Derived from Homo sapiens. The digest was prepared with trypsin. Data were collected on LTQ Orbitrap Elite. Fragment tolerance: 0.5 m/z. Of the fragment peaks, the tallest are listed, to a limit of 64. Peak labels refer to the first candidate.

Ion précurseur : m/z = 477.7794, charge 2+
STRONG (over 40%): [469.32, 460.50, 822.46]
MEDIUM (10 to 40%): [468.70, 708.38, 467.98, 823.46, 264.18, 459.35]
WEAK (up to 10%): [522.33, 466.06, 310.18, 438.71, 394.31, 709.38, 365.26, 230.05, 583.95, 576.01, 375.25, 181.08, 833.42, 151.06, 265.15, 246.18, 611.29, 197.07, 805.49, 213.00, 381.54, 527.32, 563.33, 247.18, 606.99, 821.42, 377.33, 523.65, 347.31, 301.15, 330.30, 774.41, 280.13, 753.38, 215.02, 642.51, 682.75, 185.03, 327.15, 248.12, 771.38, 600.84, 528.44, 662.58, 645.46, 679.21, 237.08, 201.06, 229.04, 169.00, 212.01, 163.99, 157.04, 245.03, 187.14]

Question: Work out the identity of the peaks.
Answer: y1+ 181.08, b2+ 247.18, y2+ 280.13, y3-NH3+ 377.33, y3+ 394.31, precursor-H2O++ 468.70, y4+ 522.33, y5+ 708.38, y5+ isotope 709.38, b6+ 774.41, y6-NH3+ 805.49, y6+ 822.46, y6+ isotope 823.46

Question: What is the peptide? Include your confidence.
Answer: K(+4.03)NWQNVR(+6.02) - 99%

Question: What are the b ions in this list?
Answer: b2 and b6.

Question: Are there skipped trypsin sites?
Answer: It has none.